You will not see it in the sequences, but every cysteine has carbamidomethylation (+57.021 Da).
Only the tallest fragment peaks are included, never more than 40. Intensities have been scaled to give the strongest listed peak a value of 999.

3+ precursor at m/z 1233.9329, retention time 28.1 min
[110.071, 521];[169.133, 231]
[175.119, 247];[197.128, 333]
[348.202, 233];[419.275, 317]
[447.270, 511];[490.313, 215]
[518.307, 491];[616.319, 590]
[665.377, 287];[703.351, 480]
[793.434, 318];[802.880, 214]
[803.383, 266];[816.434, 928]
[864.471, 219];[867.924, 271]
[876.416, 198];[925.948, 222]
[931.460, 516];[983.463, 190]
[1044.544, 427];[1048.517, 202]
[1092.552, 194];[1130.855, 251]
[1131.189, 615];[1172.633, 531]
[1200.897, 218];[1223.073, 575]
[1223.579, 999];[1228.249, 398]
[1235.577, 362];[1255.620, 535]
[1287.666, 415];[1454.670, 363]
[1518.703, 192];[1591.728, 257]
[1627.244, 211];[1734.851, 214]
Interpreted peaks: 175.119 -> y(1); 616.319 -> y(5); 703.351 -> y(6); 816.434 -> y(7); 931.460 -> y(8); 1044.544 -> y(9); 1172.633 -> y(10); 1287.666 -> y(11); 1734.851 -> y(15); 867.924 -> y(15)^2; 1048.517 -> y(18)^2; 1223.073 -> y(21)^2; 1591.728 -> y(27)^2; 1627.244 -> y(28)^2; 1130.855 -> y(29)^3; 1200.897 -> y(31)^3; 197.128 -> b(2); 447.270 -> b(4); 518.307 -> b(5); 665.377 -> b(6); 793.434 -> b(7); 864.471 -> b(8); 1092.552 -> b(10); 1255.620 -> b(11); 802.880 -> b(14)^2; 876.416 -> b(15)^2; 925.948 -> b(16)^2; 983.463 -> b(17)^2; 169.133 -> a(2); 419.275 -> a(4); 490.313 -> a(5); 1228.249 -> prec-17^3; 348.202 -> internal-PLH; 110.071 -> Imm-H; 803.383 -> b(14)^2 M+1; 1131.189 -> y(29)^3 M+1; 1223.579 -> y(21)^2 M+1
Proposed peptides:
* VPLHAFQANNYPHDFVDCSTVDKLDLSPWASR | high, 90%
Elemental formula: C166H243N45O50S; Precursor error: +5.2 ppm; Matched intensity: 94%; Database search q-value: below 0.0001; Precursor neutral mass: 3698.777 Da; Residues the ladder does not order: P12-D14, C18-V21, P28-S31

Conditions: Cleaved with trypsin. Spectra from Orbitrap Exploris 480.